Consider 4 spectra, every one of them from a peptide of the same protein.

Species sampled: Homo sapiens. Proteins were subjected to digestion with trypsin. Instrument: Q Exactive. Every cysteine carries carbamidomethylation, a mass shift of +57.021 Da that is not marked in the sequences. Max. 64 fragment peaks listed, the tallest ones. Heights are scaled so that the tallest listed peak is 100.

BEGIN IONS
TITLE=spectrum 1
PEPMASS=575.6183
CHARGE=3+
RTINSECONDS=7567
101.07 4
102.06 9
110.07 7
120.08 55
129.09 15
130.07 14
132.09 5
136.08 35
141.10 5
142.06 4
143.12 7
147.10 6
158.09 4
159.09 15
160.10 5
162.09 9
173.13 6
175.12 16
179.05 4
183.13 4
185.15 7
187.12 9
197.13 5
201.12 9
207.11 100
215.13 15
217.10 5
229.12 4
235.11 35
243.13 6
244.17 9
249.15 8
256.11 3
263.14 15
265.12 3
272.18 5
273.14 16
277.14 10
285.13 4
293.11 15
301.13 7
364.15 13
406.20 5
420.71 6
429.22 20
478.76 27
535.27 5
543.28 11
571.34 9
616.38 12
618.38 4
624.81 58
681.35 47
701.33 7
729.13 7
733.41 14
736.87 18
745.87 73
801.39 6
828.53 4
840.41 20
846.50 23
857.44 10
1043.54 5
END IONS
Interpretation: SFEIYEVPWENRR
Conf.: 0.99
Assigned peaks:
175.12 → y1
857.44 → y6
429.22 → y6²⁺
478.76 → y7²⁺
543.28 → y8²⁺
624.81 → y9²⁺
681.35 → y10²⁺
745.87 → y11²⁺
235.11 → b2
364.15 → b3
158.09 → y1-NH3
840.41 → y6-NH3
420.71 → y6-NH3²⁺
736.87 → y11-H2O²⁺
207.11 → a2
229.12 → internal-EV
243.13 → internal-EI
265.12 → internal-YE-CO
293.11 → internal-YE
406.20 → internal-EIY
102.06 → imm(E)
120.08 → imm(F)
136.08 → imm(Y)
159.09 → imm(W)

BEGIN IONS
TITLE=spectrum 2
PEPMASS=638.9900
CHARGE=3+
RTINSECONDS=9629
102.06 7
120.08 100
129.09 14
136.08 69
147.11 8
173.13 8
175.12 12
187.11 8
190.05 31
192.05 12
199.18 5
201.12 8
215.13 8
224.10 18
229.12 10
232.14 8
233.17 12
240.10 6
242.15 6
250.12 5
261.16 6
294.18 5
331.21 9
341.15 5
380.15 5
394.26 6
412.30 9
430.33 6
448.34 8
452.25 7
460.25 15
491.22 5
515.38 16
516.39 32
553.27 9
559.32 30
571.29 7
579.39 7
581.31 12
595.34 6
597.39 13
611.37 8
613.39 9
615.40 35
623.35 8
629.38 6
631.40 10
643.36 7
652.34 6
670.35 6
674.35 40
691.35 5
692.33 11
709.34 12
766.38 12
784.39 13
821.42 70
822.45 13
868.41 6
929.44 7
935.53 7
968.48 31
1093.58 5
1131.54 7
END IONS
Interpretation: QQTVGGVNYFFDVEVGR
Conf.: 0.90
Assigned peaks:
175.12 → y1
232.14 → y2
331.21 → y3
460.25 → y4
559.32 → y5
674.35 → y6
821.42 → y7
968.48 → y8
1131.54 → y9
571.29 → b6
670.35 → b7
784.39 → b8
692.33 → y12-H2O²⁺
240.10 → b2-NH3
341.15 → b3-NH3
553.27 → b6-H2O
652.34 → b7-H2O
766.38 → b8-H2O
929.44 → b9-H2O
173.13 → internal-TV-CO
201.12 → internal-TV
229.12 → internal-VE
102.06 → imm(E)
120.08 → imm(F)
136.08 → imm(Y)

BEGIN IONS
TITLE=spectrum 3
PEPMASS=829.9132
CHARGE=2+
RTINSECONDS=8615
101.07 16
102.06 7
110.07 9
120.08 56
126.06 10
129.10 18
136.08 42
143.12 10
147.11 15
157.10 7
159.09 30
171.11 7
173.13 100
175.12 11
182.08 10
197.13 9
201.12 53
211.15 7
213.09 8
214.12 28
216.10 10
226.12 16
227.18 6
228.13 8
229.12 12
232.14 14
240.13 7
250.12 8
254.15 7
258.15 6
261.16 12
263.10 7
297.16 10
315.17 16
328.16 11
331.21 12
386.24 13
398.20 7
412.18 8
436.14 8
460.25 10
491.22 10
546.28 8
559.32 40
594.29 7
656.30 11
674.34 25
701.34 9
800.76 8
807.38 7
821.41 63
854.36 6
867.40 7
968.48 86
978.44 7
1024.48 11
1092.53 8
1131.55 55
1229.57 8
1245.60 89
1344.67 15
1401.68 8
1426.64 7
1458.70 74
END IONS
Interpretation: TVGGVNYFFDVEVGR
Conf.: 0.99
Assigned peaks:
175.12 → y1
232.14 → y2
331.21 → y3
460.25 → y4
559.32 → y5
674.34 → y6
821.41 → y7
968.48 → y8
1131.55 → y9
1245.60 → y10
1344.67 → y11
1401.68 → y12
701.34 → y12²⁺
1458.70 → y13
201.12 → b2
258.15 → b3
315.17 → b4
240.13 → b3-H2O
297.16 → b4-H2O
173.13 → a2
129.10 → internal-VG-CO
157.10 → internal-VG
214.12 → internal-VN
229.12 → internal-VE
263.10 → internal-FD
328.16 → internal-GGVN
102.06 → imm(E)
120.08 → imm(F)
136.08 → imm(Y)

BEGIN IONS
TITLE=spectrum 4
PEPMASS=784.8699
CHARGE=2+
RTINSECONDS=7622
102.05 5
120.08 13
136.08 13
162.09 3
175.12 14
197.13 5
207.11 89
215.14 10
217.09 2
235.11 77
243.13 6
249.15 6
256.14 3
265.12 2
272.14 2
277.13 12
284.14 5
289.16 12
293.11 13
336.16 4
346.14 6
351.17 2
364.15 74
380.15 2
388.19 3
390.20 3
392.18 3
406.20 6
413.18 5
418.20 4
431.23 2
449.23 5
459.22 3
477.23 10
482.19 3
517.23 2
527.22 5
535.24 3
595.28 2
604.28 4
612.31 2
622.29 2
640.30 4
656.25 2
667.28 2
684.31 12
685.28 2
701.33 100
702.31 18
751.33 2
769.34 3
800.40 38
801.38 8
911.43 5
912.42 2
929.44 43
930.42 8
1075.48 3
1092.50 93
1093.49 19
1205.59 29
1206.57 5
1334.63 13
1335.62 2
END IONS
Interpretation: SFEIYEVPWENR
Conf.: 0.99
Assigned peaks:
175.12 → y1
289.16 → y2
418.20 → y3
604.28 → y4
701.33 → y5
800.40 → y6
929.44 → y7
1092.50 → y8
1205.59 → y9
1334.63 → y10
235.11 → b2
364.15 → b3
477.23 → b4
640.30 → b5
769.34 → b6
272.14 → y2-NH3
684.31 → y5-NH3
911.43 → y7-H2O
912.42 → y7-NH3
1075.48 → y8-NH3
346.14 → b3-H2O
459.22 → b4-H2O
622.29 → b5-H2O
751.33 → b6-H2O
207.11 → a2
336.16 → a3
449.23 → a4
197.13 → internal-VP
215.14 → internal-EI-CO
243.13 → internal-EI
256.14 → internal-PW-CO
265.12 → internal-YE-CO
284.14 → internal-PW
293.11 → internal-YE
388.19 → internal-EIY-H2O
390.20 → internal-FEI
392.18 → internal-YEV
406.20 → internal-EIY
535.24 → internal-EIYE
102.05 → imm(E)
120.08 → imm(F)
136.08 → imm(Y)

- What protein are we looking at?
  Cystatin-SN (CST1, P01037).

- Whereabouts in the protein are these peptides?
  QQTVGGVNYFFDVEVGR (75-91), TVGGVNYFFDVEVGR (77-91), SFEIYEVPWENR (119-130), SFEIYEVPWENRR (119-131).

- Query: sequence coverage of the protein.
  30 out of 141 residues (21%).